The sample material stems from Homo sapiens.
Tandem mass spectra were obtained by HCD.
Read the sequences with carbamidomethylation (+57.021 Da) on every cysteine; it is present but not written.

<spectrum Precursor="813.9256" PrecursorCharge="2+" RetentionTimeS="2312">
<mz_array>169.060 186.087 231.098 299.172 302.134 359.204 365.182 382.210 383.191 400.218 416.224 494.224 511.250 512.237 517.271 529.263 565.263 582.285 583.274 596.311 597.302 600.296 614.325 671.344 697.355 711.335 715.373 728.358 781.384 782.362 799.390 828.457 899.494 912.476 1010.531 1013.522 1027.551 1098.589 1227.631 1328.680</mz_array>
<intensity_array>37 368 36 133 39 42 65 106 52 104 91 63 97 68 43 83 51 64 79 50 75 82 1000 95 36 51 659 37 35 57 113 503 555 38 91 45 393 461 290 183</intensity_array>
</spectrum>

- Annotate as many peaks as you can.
  b2-NH3: 169.060
b2: 186.087
int TE: 231.098
b3: 299.172
int TEA: 302.134
y3: 359.204
b4-H2O: 382.210
b4-NH3: 383.191
b4: 400.218
y4: 416.224
b5-H2O: 511.250
b5-NH3: 512.237
y5: 517.271
b5: 529.263
b6-H2O: 582.285
b6-NH3: 583.274
y6-H2O: 596.311
y6-NH3: 597.302
b6: 600.296
y6: 614.325
b7-NH3: 711.335
y7: 715.373
b7: 728.358
b8-H2O: 781.384
b8-NH3: 782.362
b8: 799.390
y8: 828.457
y9: 899.494
b9: 912.476
y10-NH3: 1010.531
b10: 1013.522
y10: 1027.551
y11: 1098.589
y12: 1227.631
y13: 1328.680

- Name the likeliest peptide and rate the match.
  ANLTEAQALTPTGPSR
Certainty: 0.99

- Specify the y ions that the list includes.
  y3, y4, y5, y6, y7, y8, y9, y10, y11, y12 and y13.

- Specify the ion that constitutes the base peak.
  The signal at m/z 614.325 corresponds to y6, namely the last 6 residues (PTGPSR), charge 1+.

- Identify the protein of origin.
  G-patch domain and KOW motifs-containing protein (GPKOW, Q92917), residues 207 to 222.